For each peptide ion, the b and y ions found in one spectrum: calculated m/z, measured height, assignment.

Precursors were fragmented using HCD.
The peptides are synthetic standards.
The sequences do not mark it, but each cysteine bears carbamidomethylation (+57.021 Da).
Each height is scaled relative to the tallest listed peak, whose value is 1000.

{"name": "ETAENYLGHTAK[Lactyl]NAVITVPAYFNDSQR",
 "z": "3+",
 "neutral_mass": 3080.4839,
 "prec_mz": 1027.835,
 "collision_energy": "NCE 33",
 "ms2": [[1097.501,1000,"y9"],[786.868,192,"b14^2"],[1297.617,131,"y11"],[390.210,110,"y3"],[1410.701,103,"y12"],[751.350,78,"b13^2"],[1196.569,74,"y10"],[549.254,55,"y9^2"],[929.411,53,"y7"],[1000.448,48,"y8"],[766.348,46,"y6"],[1187.533,40,"b11"],[1387.649,40,"b12"],[175.119,39,"y1"],[1572.729,37,"b14"],[694.328,27,"b12^2"],[1671.797,27,"b15"],[619.279,26,"y5"],[1509.770,26,"y13"],[708.284,24,"b6"],[1501.692,21,"b13"],[1116.496,18,"b10"],[1015.448,17,"b9"],[302.135,16,"b3"],[836.402,13,"b15^2"],[231.098,13,"b2"],[303.178,11,"y2"],[943.468,10,"b17^2"],[505.237,10,"y4"],[431.177,9,"b4"],[821.368,8,"b7"],[545.220,8,"b5"],[598.788,7,"y10^2"],[649.312,4,"y11^2"],[705.854,4,"y12^2"]]}

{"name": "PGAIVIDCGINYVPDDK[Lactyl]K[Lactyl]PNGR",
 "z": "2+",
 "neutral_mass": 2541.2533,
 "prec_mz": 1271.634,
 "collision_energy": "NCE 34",
 "ms2": [[1170.575,1000,"y9"],[339.203,769,"b4"],[226.119,623,"b3"],[843.468,491,"y6"],[443.236,469,"y4"],[438.271,420,"b5"],[958.495,276,"y7"],[1546.750,208,"y12"],[155.081,178,"b2"],[175.119,177,"y1"],[1269.643,170,"y10"],[551.355,166,"b6"],[666.382,135,"b7"],[1432.707,133,"y11"],[643.352,112,"y5"],[1716.855,100,"y14"]]}

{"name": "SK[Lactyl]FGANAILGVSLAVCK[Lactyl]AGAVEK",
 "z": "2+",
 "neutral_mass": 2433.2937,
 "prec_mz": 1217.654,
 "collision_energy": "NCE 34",
 "ms2": [[288.155,1000,"b2"],[1217.652,933,"y11"],[574.320,672,"y6"],[435.224,428,"b3"],[774.436,428,"y7"],[503.282,419,"y5"],[748.362,416,"b7"],[147.113,350,"y1"],[563.282,269,"b5"],[276.155,250,"y2"]]}

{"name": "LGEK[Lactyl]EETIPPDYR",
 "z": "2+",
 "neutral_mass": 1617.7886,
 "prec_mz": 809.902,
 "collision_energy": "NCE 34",
 "ms2": [[647.315,1000,"y5"],[338.182,683,"y2"],[990.489,171,"y8"],[1119.532,165,"y9"],[175.119,157,"y1"],[861.446,148,"y7"],[760.399,85,"y6"],[500.271,82,"b4"],[629.314,67,"b5"],[550.262,60,"y4"],[300.155,50,"b3"],[171.113,47,"b2"],[972.488,41,"b8"],[453.209,37,"y3"],[1319.648,30,"y10"]]}

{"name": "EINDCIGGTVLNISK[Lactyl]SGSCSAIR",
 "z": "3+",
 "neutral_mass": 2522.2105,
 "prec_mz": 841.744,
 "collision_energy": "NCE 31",
 "ms2": [[175.119,1000,"y1"],[750.356,553,"y7"],[802.340,400,"b7"],[861.446,336,"y16^2"],[446.272,270,"y4"],[837.388,183,"y8"],[288.203,182,"y2"],[243.134,152,"b2"],[915.949,108,"b17^2"],[359.240,66,"y3"],[357.177,36,"b3"],[375.682,30,"y7^2"],[632.234,27,"b5"],[745.319,26,"b6"],[1026.514,24,"y19^2"],[472.204,24,"b4"],[1486.721,13,"b14"],[732.877,12,"y13^2"]]}

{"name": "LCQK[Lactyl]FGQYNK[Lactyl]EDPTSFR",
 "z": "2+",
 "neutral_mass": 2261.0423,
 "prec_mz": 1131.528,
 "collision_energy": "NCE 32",
 "ms2": [[607.320,1000,"y5"],[1513.692,374,"y12"],[722.347,346,"y6"],[1165.548,290,"y9"],[1660.760,215,"y13"],[851.389,172,"y7"],[806.387,160,"b6"],[322.187,159,"y2"],[409.219,152,"y3"],[175.119,143,"y1"],[1328.612,128,"y10"],[1051.505,121,"y8"],[830.884,30,"y13^2"],[1988.935,12,"y15"],[770.859,9,"b11^2"],[583.278,7,"y9^2"]]}